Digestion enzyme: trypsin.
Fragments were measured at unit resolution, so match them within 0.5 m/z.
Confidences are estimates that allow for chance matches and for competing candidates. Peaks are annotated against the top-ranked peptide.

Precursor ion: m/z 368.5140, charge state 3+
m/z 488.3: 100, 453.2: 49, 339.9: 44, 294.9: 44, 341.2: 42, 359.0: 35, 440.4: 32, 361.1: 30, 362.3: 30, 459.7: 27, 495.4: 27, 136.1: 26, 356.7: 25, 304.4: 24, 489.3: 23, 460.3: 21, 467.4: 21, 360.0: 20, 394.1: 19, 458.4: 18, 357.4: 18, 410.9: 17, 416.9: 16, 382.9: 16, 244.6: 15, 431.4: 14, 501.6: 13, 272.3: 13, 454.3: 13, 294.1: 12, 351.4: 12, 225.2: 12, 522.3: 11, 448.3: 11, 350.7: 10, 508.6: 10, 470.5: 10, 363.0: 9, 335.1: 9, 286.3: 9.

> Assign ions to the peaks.
- 488.3: y4
- 244.6: y4 2+
- 382.9: y6 2+ +LY
- 440.4: y7 2+ +D
- 225.2: b2 +SH
- 453.2: b4 +DL
- 410.9: b7 2+ +YGF
- 339.9: y8 3+ or b3
- 431.4: y3 or y7-H2O 2+
- 136.1: Imm-Y
- 454.3: b4 M+1
- 489.3: y4 M+1

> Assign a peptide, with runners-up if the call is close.
- SHDLYGFHK | very high, 99%

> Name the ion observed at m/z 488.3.
mz=488.3; ion=y4; description=the last 4 residues (GFHK), charge 1+